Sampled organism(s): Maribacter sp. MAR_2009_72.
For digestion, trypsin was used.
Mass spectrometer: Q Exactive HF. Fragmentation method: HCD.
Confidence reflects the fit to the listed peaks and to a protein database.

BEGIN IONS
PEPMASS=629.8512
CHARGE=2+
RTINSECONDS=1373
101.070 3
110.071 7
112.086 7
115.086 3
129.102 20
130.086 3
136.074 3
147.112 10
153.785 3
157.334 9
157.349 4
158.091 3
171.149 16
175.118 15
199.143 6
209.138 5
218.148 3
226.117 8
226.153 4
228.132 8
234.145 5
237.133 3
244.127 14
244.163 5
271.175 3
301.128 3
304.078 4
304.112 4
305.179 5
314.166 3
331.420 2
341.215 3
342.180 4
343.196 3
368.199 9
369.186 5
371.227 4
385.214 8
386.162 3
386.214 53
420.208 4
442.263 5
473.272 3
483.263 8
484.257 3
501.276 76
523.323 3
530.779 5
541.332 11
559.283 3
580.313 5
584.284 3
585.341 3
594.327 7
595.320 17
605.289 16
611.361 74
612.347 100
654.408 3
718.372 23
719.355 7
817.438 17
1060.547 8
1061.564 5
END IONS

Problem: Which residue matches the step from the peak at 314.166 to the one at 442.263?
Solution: Between the peaks lies a gap of 128.097, matching lysine (K), for which the residue mass is 128.095.

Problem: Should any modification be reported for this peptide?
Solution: No modification to report.

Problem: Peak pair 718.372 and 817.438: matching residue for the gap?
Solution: The interval measures 99.066 and matches valine (V), residue mass 99.068.

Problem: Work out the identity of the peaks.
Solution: 147.112: y(1) +K | 234.145: y(2) +S | 305.179: y(3) +A | 420.208: y(4) +D | 605.289: y(6) +GQ | 718.372: y(7) +L | 817.438: y(8) +V | 473.272: y(9)^2+ +K | 1060.547: y(10) +D | 530.779: y(10)^2+ | 580.313: y(11)^2+ +V | 199.143: b(2) +VV | 314.166: b(3) +D | 442.263: b(4) +K | 541.332: b(5) +V | 654.408: b(6) +L | 129.102: y(1)-18 | 130.086: y(1)-17 | 523.323: b(5)-18 | 171.149: a(2) | 343.196: internal VDK | 101.070: imm. Q

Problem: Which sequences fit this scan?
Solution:
#1 VVDKVLGQDASK | 0.99

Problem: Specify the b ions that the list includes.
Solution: b2, b3, b4, b5 and b6.

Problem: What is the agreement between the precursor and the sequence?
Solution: Compared with the calculated m/z (629.8537), the error amounts to -4.0 ppm.

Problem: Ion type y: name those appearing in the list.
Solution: y1, y2, y3, y4, y6, y7, y8, y9, y10 and y11.

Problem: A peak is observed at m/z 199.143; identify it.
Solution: The ion b(2) accounts for m/z 199.143: the first 2 residues (VV), charge 1+.